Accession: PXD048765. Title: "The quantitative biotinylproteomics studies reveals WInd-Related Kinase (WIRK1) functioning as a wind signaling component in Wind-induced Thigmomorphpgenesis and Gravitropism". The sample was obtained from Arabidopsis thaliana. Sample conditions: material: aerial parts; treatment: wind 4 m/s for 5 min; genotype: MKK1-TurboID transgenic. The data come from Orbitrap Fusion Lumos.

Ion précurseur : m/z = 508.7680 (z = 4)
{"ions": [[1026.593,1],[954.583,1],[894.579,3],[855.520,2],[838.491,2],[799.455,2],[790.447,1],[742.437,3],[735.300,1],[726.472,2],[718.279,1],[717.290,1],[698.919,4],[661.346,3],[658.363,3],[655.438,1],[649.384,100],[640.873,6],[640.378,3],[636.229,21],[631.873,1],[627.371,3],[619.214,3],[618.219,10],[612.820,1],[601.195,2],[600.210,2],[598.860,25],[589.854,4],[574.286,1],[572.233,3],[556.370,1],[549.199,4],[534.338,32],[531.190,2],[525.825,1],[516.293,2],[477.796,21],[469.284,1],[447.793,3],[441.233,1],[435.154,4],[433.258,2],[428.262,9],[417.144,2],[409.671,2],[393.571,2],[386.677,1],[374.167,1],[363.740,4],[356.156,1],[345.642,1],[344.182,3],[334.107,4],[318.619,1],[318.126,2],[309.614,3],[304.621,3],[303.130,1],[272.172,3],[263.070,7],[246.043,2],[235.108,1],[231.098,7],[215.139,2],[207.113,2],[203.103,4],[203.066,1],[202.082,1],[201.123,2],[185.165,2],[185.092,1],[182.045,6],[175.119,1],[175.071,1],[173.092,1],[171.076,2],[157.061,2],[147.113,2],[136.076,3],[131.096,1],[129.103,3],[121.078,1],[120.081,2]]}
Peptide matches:
- DM(ox)ATNSVTELVEAVKRPR, probability 0.99
Mods: oxidation on M2
Elemental formula: C84H146N26O30S
Monoisotopic mass: 2031.0419 Da
Precursor error: +0.5 ppm
Order taken from the database: D1-M2, K15-R16
Identified fragments: 173.092: int. AT | 175.119: y1 | 201.123: int. VT | 202.082: int. NS | 203.103: int. TE-CO | 231.098: int. TE | 263.070: b2 | 272.172: y2 | 303.130: int. TNS | 334.107: b3 | 344.182: int. TEL | 363.740: y6^2 | 374.167: int. ATNS | 417.144: b4-H2O | 433.258: y11^3 | 435.154: b4 | 469.284: y8-NH3^2 | 477.796: y8^2 | 525.825: y9-NH3^2 | 531.190: b5-H2O | 534.338: y9^2 | 549.199: b5 | 556.370: y4 | 572.233: b6-CH4SO | 589.854: y10-H2O^2 | 598.860: y10^2 | 618.219: b6-H2O | 619.214: b6-H2O 13C | 636.229: b6 | 640.378: y11-H2O^2 | 640.873: y11-NH3^2 | 649.384: y11^2 | 655.438: y5 | 698.919: y12^2 | 717.290: b7-H2O | 718.279: b7-NH3 | 726.472: y6 | 735.300: b7 | 742.437: y13^2 | 790.447: y14-H2O^2 | 799.455: y14^2 | 838.491: y7-NH3 | 855.520: y7 | 954.583: y8